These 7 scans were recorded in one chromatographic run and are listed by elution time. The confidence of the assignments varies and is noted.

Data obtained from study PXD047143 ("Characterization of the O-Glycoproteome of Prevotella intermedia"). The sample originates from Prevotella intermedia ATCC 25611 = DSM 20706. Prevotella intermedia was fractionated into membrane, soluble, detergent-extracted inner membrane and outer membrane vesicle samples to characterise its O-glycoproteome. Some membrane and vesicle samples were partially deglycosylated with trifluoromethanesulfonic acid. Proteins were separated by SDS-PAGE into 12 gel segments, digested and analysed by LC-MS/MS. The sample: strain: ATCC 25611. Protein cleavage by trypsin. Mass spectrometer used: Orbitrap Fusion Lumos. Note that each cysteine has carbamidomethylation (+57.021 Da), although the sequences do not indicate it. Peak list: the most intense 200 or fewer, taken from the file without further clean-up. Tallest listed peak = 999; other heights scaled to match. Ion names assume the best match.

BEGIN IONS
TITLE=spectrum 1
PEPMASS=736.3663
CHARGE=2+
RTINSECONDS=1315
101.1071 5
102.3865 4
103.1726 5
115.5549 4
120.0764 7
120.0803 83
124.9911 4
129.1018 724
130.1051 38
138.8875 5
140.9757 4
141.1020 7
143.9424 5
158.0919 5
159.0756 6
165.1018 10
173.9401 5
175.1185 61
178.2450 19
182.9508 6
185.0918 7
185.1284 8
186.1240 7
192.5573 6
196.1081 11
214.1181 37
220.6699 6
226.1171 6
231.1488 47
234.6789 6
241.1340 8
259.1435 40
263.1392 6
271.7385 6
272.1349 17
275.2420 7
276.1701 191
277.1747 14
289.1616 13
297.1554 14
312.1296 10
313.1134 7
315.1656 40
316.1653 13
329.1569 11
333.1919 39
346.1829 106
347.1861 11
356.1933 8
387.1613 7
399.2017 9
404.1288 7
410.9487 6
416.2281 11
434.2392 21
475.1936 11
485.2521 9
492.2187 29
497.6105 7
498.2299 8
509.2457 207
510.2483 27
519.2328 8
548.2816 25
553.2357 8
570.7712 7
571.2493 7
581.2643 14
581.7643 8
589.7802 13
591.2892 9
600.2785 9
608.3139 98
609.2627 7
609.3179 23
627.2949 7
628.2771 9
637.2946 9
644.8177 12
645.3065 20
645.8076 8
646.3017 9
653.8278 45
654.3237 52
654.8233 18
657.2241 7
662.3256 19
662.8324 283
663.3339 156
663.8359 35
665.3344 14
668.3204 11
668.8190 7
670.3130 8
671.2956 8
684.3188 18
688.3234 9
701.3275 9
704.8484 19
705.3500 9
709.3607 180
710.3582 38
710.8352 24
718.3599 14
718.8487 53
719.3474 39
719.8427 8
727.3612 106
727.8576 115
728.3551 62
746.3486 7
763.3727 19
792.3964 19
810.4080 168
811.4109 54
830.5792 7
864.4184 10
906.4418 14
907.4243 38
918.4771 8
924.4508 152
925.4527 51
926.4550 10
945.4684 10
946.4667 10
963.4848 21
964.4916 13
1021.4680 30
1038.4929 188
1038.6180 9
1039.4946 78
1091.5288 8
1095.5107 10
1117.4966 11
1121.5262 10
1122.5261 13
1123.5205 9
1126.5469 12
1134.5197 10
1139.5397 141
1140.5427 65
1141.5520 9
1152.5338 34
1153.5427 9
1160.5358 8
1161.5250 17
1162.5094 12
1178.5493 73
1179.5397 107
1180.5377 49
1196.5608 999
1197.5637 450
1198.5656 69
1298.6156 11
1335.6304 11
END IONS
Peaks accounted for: 175.1185 (y1 +R), 289.1616 (y2 +N), 346.1829 (y3 +G), 509.2457 (y4 +Y), 608.3139 (y5 +V), 709.3607 (y6 +T), 810.4080 (y7 +T), 924.4508 (y8 +N), 1038.4929 (y9 +N), 1139.5397 (y10 +T), 1196.5608 (y11 +G), 662.8324 (y12^2 +K), 276.1701 (b2 +FK), 333.1919 (b3 +G), 434.2392 (b4 +T), 548.2816 (b5 +N), 662.3256 (b6 +N), 763.3727 (b7 +T), 864.4184 (b8 +T), 963.4848 (b9 +V), 1126.5469 (b10 +Y), 158.0919 (y1-NH3), 272.1349 (y2-NH3), 329.1569 (y3-NH3), 492.2187 (y4-NH3), 591.2892 (y5-NH3), 792.3964 (y7-H2O), 906.4418 (y8-H2O), 907.4243 (y8-NH3), 1021.4680 (y9-NH3), 1121.5262 (y10-H2O), 1178.5493 (y11-H2O), 1179.5397 (y11-NH3), 589.7802 (y11-H2O^2), 653.8278 (y12-H2O^2), 654.3237 (y12-NH3^2), 259.1435 (b2-NH3), 416.2281 (b4-H2O), 746.3486 (b7-NH3), 945.4684 (b9-H2O), 946.4667 (b9-NH3), 727.3612 (precursor-H2O^2), 727.8576 (precursor-NH3^2), 159.0756 (internal GT), 186.1240 (internal KG), 263.1392 (internal VY), 387.1613 (internal GTNN), 101.1071 (immonium K), 120.0803 (immonium F), 277.1747 (b2+i), 347.1861 (y3+i), 510.2483 (y4+i), 609.3179 (y5+i), 654.8233 (y12-NH3^2+i), 663.3339 (y12^2+i), 663.8359 (y12^2+2i), 710.3582 (y6+i), 728.3551 (precursor-NH3^2+i), 811.4109 (y7+i), 925.4527 (y8+i), 926.4550 (y8+2i), 964.4916 (b9+i), 1039.4946 (y9+i), 1122.5261 (y10-H2O+i), 1123.5205 (y10-H2O+2i), 1140.5427 (y10+i), 1141.5520 (y10+2i), 1180.5377 (y11-NH3+i), 1197.5637 (y11+i), 1198.5656 (y11+2i)
Peptide call: FKGTNNTTVYGNR
Conf.: 0.99
Chemical formula: C63H98N20O21
Precursor neutral mass: 1470.718 Da

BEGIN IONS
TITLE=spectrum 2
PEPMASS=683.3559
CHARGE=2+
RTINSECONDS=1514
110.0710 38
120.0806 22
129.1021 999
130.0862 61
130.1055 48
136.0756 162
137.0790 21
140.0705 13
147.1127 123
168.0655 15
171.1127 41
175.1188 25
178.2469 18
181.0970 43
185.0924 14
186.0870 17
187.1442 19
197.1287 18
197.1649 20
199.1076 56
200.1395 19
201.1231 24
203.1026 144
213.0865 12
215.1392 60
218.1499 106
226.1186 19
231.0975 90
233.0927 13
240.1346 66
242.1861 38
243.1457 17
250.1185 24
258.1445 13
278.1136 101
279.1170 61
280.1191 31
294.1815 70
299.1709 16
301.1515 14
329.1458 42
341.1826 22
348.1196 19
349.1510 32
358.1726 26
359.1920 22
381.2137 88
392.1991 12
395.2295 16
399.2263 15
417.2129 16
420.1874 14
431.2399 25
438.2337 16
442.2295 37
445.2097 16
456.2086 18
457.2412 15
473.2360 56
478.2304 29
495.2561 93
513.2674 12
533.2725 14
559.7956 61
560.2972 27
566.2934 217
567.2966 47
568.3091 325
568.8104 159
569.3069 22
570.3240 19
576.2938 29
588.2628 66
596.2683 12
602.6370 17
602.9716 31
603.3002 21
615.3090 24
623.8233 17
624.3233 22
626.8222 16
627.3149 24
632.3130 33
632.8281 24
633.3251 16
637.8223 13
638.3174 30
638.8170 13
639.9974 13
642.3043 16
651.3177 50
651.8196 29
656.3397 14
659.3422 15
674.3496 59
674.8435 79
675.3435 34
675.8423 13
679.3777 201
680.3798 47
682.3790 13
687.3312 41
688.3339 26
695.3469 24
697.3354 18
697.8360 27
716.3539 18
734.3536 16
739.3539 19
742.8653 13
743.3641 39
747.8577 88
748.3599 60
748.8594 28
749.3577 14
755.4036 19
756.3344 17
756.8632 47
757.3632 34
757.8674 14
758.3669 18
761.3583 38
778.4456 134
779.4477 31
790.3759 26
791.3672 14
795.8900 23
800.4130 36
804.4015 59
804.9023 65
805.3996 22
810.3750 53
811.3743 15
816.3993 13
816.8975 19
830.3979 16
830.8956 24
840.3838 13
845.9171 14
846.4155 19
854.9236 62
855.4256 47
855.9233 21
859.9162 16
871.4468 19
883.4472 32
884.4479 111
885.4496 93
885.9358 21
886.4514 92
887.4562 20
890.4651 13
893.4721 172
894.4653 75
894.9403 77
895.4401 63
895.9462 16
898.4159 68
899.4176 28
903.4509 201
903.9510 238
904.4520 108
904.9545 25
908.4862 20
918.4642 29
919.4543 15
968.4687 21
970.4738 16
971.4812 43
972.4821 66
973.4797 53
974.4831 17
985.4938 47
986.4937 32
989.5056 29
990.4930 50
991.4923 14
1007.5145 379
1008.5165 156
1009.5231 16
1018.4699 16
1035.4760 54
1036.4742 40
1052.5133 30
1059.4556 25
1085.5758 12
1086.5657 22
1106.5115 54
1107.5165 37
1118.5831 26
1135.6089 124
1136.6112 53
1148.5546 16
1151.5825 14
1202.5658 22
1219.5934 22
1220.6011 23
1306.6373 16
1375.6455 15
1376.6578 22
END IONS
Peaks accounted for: 147.1127 (y1 +K), 218.1499 (y2 +A), 381.2137 (y3 +Y), 495.2561 (y4 +N), 566.2934 (y5 +A), 679.3777 (y6 +I), 778.4456 (y7 +V), 893.4721 (y8 +D), 1007.5145 (y9 +N), 1135.6089 (y10 +K), 568.3091 (y10^2), 632.8281 (y11^2 +E), 231.0975 (b2 +TE), 359.1920 (b3 +K), 473.2360 (b4 +N), 588.2628 (b5 +D), 687.3312 (b6 +V), 800.4130 (b7 +I), 871.4468 (b8 +A), 985.4938 (b9 +N), 1148.5546 (b10 +Y), 1219.5934 (b11 +A), 129.1021 (y1-H2O), 130.0862 (y1-NH3), 200.1395 (y2-H2O), 201.1231 (y2-NH3), 478.2304 (y4-NH3), 438.2337 (y8-H2O^2), 989.5056 (y9-H2O), 990.4930 (y9-NH3), 1118.5831 (y10-NH3), 559.7956 (y10-NH3^2), 623.8233 (y11-H2O^2), 624.3233 (y11-NH3^2), 213.0865 (b2-H2O), 341.1826 (b3-H2O), 456.2086 (b4-NH3), 392.1991 (b7-NH3^2), 968.4687 (b9-NH3), 1202.5658 (b11-NH3), 203.1026 (a2), 674.3496 (precursor-H2O^2), 674.8435 (precursor-NH3^2), 186.0870 (internal AN), 240.1346 (internal EK-H2O), 243.1457 (internal KN), 250.1185 (internal NY-CO), 258.1445 (internal EK), 278.1136 (internal NY), 299.1709 (internal IAN), 329.1458 (internal NDV), 349.1510 (internal ANY), 358.1726 (internal KND), 399.2263 (internal DVIA), 420.1874 (internal ANYA), 442.2295 (internal NDVI), 457.2412 (internal KNDV), 136.0756 (immonium Y), 130.1055 (y1-H2O+i), 137.0790 (immonium Y+i), 560.2972 (y10-NH3^2+i), 567.2966 (y5+i), 568.8104 (y10^2+i), 569.3069 (y10^2+2i), 633.3251 (y11^2+i), 675.3435 (precursor-NH3^2+i), 675.8423 (precursor-NH3^2+2i), 680.3798 (y6+i), 688.3339 (b6+i), 779.4477 (y7+i), 986.4937 (b9+i), 991.4923 (y9-NH3+i), 1008.5165 (y9+i), 1009.5231 (y9+2i), 1136.6112 (y10+i), 1220.6011 (b11+i)
Peptide call: TEKNDVIANYAK
Conf.: 0.99
Chemical formula: C59H96N16O21
Precursor neutral mass: 1364.697 Da
Probable second peptide in the scan: IKPTITSSLAHHESNHFK, charge 3, m/z 683.03; its peaks: 242.1861 (b2), 294.1815 (y2), 431.2399 (y3), 632.3130 (y5), 761.3583 (y6), 898.4159 (y7), 1035.4760 (y8), 1106.5115 (y9)

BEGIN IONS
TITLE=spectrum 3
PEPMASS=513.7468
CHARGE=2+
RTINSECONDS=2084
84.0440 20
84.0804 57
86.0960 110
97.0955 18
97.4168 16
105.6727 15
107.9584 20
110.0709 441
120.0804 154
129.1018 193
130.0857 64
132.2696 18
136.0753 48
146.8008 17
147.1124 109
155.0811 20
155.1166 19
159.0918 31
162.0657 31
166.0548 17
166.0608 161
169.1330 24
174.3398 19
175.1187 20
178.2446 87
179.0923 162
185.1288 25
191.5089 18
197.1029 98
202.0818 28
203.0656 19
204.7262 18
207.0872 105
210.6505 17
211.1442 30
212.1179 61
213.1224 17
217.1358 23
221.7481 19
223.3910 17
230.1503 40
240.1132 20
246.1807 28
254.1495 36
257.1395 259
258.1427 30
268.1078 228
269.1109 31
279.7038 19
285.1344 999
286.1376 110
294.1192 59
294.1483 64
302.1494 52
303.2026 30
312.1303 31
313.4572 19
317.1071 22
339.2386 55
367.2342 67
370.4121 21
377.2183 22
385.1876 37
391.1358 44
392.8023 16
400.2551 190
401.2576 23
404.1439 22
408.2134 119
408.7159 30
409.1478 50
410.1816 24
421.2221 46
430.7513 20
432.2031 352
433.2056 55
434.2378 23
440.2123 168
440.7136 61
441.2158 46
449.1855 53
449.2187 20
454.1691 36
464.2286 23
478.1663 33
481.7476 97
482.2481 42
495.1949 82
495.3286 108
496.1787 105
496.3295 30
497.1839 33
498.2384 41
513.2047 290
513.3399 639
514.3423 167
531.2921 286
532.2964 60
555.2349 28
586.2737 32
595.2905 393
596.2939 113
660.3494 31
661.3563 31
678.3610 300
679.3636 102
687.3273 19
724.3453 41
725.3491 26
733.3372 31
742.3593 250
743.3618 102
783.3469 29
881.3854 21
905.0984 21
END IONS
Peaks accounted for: 147.1124 (y1 +K), 294.1483 (y2 +M(ox)), 498.2384 (y4 +GF), 595.2905 (y5 +P), 742.3593 (y6 +F), 440.2123 (y7^2 +H), 285.1344 (b2 +FH), 432.2031 (b3 +F), 586.2737 (b5 +PG), 129.1018 (y1-H2O), 130.0857 (y1-NH3), 230.1503 (y2-CH4SO), 377.2183 (y3-CH4SO), 434.2378 (y4-CH4SO), 531.2921 (y5-CH4SO), 678.3610 (y6-CH4SO), 408.2134 (y7-CH4SO^2), 257.1395 (a2), 481.7476 (precursor-CH4SO^2), 155.0811 (internal PG), 302.1494 (internal FPG), 449.1855 (internal PGFM(ox)), 449.2187 (internal FPGF), 84.0804 (immonium K-NH3), 110.0709 (immonium H), 120.0804 (immonium F), 258.1427 (a2+i), 286.1376 (b2+i), 408.7159 (y7-CH4SO^2+i), 433.2056 (b3+i), 440.7136 (y7^2+i), 441.2158 (y7^2+2i), 482.2481 (precursor-CH4SO^2+i), 532.2964 (y5-CH4SO+i), 596.2939 (y5+i), 679.3636 (y6-CH4SO+i), 743.3618 (y6+i)
Peptide call: FHFPGFM(ox)K
Conf.: 0.99
Chemical formula: C51H67N11O10S
Precursor neutral mass: 1025.479 Da

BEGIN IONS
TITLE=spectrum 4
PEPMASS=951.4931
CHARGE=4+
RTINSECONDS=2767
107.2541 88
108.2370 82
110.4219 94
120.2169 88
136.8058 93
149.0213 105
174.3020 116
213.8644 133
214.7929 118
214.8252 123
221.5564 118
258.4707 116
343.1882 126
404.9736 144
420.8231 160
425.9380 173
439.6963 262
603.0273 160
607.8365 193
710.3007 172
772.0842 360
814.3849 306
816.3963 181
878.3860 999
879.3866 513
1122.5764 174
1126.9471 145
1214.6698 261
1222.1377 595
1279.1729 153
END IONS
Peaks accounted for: 710.3007 (y6), 878.3860 (y8 +PA), 439.6963 (y8^2), 1214.6698 (b11), 607.8365 (b11^2), 814.3849 (y8-CH4SO), 1122.5764 (y22-H2O^2), 879.3866 (y8+i)
Peptide call: KKQNVATTELTPTETLLSATNAELIGTVPANNM(ox)MGK
Conf.: 0.30
Other candidates: KKQNVATTELTPTETLLSATNAELIGTVPANNMM(ox)GK 0.30
Precursor neutral mass: 3801.943 Da

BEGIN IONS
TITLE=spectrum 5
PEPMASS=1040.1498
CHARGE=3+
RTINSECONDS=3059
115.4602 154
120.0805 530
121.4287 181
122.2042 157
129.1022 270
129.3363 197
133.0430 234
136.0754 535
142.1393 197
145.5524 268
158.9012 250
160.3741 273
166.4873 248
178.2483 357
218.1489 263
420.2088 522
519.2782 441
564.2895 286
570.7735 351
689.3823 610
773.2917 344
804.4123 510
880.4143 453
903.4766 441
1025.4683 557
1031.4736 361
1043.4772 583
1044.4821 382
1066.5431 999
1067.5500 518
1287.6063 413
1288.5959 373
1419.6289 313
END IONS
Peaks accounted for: 218.1489 (y2 +AK), 420.2088 (y4 +SD), 519.2782 (y5 +V), 689.3823 (y7 +GL), 804.4123 (y8 +D), 903.4766 (y9 +V), 1066.5431 (y10 +Y), 880.4143 (b8), 1043.4772 (b9 +Y), 570.7735 (b10^2 +P), 1287.6063 (b11 +F), 129.1022 (y1-H2O), 1025.4683 (b9-H2O), 120.0805 (immonium F), 133.0430 (immonium C(cam)), 136.0754 (immonium Y), 1044.4821 (b9+i), 1067.5500 (y10+i)
Peptide call: NVELHEGTYPFMFCNNVYVDGLVSDAK
Conf.: 0.90
Chemical formula: C139H204N34O44S2
Precursor neutral mass: 3117.428 Da

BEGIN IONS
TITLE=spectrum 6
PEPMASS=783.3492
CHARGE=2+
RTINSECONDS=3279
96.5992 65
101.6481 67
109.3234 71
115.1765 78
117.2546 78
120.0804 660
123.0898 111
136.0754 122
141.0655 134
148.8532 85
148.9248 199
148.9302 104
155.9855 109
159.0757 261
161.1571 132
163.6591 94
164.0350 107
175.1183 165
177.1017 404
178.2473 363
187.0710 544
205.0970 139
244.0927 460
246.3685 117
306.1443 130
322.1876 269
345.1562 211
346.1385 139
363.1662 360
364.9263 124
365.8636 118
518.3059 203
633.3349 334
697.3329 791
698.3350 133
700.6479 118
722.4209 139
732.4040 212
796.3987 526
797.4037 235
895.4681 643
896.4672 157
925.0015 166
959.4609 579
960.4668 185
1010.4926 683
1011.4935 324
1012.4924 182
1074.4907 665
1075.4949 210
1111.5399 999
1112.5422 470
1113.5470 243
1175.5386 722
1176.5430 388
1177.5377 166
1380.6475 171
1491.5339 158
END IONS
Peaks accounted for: 175.1183 (y1 +R), 322.1876 (y2 +F), 697.3329 (y5 +DM(ox)I), 796.3987 (y6 +V), 959.4609 (y7 +Y), 1074.4907 (y8 +D), 1175.5386 (y9 +T), 187.0710 (b2 +GE), 244.0927 (b3 +G), 518.3059 (y4-CH4SO), 633.3349 (y5-CH4SO), 732.4040 (y6-CH4SO), 895.4681 (y7-CH4SO), 1010.4926 (y8-CH4SO), 1111.5399 (y9-CH4SO), 159.0757 (a2), 177.1017 (internal GF-CO), 205.0970 (internal GF), 306.1443 (internal GFT), 120.0804 (immonium F), 136.0754 (immonium Y), 698.3350 (y5+i), 797.4037 (y6+i), 896.4672 (y7-CH4SO+i), 960.4668 (y7+i), 1011.4935 (y8-CH4SO+i), 1012.4924 (y8-CH4SO+2i), 1075.4949 (y8+i), 1112.5422 (y9-CH4SO+i), 1113.5470 (y9-CH4SO+2i), 1176.5430 (y9+i), 1177.5377 (y9+2i)
Peptide call: GEGFTDYVDM(ox)IFR
Conf.: 0.99
Chemical formula: C70H100N16O23S
Precursor neutral mass: 1564.684 Da

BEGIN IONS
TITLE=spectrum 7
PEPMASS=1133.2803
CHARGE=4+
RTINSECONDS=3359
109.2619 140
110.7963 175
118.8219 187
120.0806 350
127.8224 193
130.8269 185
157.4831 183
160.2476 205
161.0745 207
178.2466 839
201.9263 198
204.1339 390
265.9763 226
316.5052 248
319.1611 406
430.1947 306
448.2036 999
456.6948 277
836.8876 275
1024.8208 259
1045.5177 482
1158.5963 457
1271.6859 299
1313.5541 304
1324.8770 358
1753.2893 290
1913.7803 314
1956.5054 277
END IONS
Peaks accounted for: 204.1339 (y2 +GK), 319.1611 (y3 +D), 448.2036 (y4 +E), 1045.5177 (y9), 1158.5963 (y10 +L), 1271.6859 (y11 +I), 430.1947 (y4-H2O), 120.0806 (immonium F)
Peptide call: QNGPTAQGHFDTFEM(ox)KDITGDTSFLEM(ox)LDILNEQLIEDGK
Conf.: 0.60
Precursor neutral mass: 4529.092 Da